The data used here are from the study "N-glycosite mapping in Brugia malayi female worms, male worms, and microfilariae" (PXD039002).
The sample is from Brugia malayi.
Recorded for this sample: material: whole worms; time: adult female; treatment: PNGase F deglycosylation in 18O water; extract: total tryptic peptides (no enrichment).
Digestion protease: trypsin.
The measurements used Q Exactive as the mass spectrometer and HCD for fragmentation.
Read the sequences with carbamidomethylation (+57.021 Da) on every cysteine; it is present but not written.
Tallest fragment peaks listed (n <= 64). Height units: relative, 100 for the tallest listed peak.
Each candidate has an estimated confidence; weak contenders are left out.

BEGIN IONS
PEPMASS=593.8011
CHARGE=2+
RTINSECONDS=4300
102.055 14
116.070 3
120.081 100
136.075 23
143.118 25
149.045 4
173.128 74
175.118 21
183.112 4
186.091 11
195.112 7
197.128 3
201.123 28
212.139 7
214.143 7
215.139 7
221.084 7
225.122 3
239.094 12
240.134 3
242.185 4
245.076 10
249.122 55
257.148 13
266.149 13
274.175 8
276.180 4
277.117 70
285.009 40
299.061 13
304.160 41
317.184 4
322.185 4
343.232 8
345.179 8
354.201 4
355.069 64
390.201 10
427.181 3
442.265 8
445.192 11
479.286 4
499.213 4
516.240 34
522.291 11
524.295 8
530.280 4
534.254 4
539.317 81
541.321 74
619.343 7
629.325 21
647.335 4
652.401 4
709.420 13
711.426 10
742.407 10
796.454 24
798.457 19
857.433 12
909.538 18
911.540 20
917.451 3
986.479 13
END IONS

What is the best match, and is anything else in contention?
  SLEDIIPDER, probability 99%

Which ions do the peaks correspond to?
  102.055 imm. E
  173.128 a2+
  175.118 y1+
  183.112 b2-H2O+
  201.123 b2+
  304.160 y2+
  427.181 b4-H2O+
  445.192 b4+
  499.213 y4-NH3+
  516.240 y4+
  629.325 y5+
  742.407 y6+
  857.433 y7+
  986.479 y8+

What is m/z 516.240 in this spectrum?
m/z 516.240, ion y4+, the last 4 residues (PDER), charge 1+.

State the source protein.
BMA-UNC-44, isoform h (Bma-unc-44, A0A0J9XLP7), residues 2212 to 2221 (not unique: other genes encoding it, 3).

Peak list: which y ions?
y1, y2, y4, y5, y6, y7 and y8.

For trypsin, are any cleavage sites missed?
None.